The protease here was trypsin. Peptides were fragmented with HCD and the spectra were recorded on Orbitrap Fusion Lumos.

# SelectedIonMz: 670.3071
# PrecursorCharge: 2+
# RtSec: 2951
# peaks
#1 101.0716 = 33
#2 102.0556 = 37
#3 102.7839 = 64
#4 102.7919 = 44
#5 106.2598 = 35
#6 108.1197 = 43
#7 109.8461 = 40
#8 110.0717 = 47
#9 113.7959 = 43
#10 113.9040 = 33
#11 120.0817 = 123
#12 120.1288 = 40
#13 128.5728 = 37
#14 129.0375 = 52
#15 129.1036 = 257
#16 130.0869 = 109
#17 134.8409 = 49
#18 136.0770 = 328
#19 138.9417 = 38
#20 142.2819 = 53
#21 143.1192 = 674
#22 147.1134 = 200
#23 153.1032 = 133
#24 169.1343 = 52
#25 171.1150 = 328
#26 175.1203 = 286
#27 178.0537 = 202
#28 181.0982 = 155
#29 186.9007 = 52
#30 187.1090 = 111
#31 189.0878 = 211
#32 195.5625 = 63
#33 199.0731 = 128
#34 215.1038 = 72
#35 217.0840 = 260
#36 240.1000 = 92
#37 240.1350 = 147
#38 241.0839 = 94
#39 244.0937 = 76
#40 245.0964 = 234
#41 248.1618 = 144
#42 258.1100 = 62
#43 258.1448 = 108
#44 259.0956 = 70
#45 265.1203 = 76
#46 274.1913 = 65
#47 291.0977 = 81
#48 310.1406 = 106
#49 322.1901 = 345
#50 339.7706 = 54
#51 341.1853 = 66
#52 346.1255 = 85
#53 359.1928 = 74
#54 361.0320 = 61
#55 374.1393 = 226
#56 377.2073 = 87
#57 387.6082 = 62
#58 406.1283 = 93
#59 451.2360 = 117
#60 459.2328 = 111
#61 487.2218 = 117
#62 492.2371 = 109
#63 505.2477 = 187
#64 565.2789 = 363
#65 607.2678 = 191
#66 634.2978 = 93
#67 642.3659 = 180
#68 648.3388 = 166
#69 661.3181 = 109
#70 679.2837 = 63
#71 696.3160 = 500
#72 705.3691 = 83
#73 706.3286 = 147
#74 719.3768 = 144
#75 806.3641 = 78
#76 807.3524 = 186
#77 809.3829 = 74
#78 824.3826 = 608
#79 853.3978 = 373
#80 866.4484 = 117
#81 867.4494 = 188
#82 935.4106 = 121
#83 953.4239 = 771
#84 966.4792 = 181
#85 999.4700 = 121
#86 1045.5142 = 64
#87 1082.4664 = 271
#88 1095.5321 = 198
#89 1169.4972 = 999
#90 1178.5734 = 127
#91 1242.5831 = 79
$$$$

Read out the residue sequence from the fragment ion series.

Precursor m/z 670.3071, charge 2+, neutral mass 1338.600 Da.

y ladder, read from the C-terminal end, beginning with water plus a proton (19.018):
y1 147.1134: +128.0956 = K
y2 248.1618: +101.0484 = T
y3 377.2073: +129.0455 = E
y4 492.2371: +115.0298 = D
y5 607.2678: +115.0307 = D
y6 706.3286: +99.0608 = V
y7 853.3978: +147.0692 = F
y8 966.4792: +113.0814 = L/I
y9 1095.5321: +129.0529 = E
Last y ion to MH+: 244.07 = a gap (could be D + E, or M(+15.99) + P, in either order)

b series, N-terminal end first, starting from the mass of a proton (1.007):
b2 245.0964: +244.0891 = a gap (could be D + E, or M(+15.99) + P, in either order)
b3 374.1393: +129.0429 = E
b4 487.2218: +113.0825 = L/I
b5 634.2978: +147.0760 = F

That gives {244.0891}ELFVDDETK; these steps do not settle the rest. Any L could be I.

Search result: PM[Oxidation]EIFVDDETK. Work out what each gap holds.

PM[Oxidation] accounts for the 244.0891 gap (calc. 244.088).
The whole peptide comes to 1338.601 Da, against 1338.600 measured.

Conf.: good, 90%
Interpreted peaks: imm(E) = 102.06; imm(F) = 120.08; y1-H2O = 129.10; y1-NH3 = 130.09; y1 = 147.11; b2-CH4SO = 181.10; b2 = 245.10; y2 = 248.16; b3-CH4SO = 310.14; y3-H2O = 359.19; b3 = 374.14; y3 = 377.21; a4 = 459.23; b4 = 487.22; y4 = 492.24; y5 = 607.27; b5 = 634.30; y6 = 706.33; y7 = 853.40; y8 = 966.48; y9 = 1095.53